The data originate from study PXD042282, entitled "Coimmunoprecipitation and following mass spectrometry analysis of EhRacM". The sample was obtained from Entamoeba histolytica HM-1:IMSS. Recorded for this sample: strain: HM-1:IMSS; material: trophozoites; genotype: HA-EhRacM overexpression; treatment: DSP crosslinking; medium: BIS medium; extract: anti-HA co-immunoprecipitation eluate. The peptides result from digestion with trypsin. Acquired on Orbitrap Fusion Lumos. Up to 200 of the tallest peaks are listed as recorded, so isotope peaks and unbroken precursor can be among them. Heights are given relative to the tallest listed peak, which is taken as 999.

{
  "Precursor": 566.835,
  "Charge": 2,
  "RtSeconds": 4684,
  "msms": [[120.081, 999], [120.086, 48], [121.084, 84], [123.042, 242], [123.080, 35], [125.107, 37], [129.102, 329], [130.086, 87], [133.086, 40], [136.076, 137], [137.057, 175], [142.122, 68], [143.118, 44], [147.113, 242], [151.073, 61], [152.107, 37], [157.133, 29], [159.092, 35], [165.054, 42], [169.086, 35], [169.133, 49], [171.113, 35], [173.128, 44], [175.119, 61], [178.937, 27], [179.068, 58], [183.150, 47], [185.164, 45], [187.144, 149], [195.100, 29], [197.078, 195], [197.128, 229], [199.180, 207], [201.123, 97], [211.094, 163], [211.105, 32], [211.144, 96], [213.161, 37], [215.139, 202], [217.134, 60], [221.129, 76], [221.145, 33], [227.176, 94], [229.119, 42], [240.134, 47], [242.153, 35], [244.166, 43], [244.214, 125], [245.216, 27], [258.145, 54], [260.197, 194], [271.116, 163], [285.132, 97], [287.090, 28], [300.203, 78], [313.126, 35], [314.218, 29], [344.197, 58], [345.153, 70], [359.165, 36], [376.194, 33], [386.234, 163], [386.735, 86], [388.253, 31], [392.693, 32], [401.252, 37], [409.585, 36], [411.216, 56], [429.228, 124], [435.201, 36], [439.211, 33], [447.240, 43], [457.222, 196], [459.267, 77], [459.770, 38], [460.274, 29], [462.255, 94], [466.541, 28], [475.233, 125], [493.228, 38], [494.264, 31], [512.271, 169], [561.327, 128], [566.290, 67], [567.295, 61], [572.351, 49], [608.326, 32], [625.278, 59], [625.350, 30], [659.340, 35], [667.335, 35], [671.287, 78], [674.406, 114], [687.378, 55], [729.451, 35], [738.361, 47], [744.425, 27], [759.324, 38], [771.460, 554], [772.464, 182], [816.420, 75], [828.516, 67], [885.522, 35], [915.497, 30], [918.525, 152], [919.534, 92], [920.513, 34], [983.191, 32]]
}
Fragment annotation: 120.081 = imm. F, 121.084 = imm. F iso1, 129.102 = y1-H2O, 130.086 = y1-NH3, 147.113 = y1, 187.144 = a2, 197.128 = b2-H2O, 215.139 = b2, 260.197 = y2, 344.197 = b3-H2O, 386.234 = y7++, 386.735 = y7++ iso1, 462.255 = y4, 512.271 = internal PLVSD, 561.327 = y5, 572.351 = b5, 674.406 = y6, 771.460 = y7, 772.464 = y7 iso1, 918.525 = y8, 919.534 = y8 iso1
Top candidate: LTFPLVSDIK
Estimated confidence: 0.99
Modified residues: none; Elemental formula: C54H89N11O15; Explained intensity: 45%; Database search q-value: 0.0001; Neutral mass: 1131.655 Da